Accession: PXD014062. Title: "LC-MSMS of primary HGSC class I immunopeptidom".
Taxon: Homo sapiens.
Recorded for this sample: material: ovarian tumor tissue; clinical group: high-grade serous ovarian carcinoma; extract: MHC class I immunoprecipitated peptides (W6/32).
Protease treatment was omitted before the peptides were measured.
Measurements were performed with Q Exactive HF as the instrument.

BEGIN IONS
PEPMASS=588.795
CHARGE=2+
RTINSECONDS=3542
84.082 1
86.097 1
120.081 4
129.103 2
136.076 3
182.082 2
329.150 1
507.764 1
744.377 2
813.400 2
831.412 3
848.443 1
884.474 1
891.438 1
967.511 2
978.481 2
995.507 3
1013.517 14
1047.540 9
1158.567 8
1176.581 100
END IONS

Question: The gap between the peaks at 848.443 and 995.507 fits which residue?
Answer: Difference 147.064, in line with phenylalanine (F) (residue mass 147.068).

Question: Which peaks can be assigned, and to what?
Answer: y1 +Y = 182.082 | y2 +F = 329.150 | y7 = 891.438 | y8 +R = 1047.540 | b7 = 848.443 | b8 +F = 995.507 | b6-NH3 = 744.377 | b7-NH3 = 831.412 | b8-NH3 = 978.481 | a8 = 967.511 | p = 1176.581 | F immonium = 120.081 | Y immonium = 136.076

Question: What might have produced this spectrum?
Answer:
1. ERYRGVSFY - 99%

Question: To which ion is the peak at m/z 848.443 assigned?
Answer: m/z 848.443: b7, the first 7 residues (ERYRGVS), charge 1+.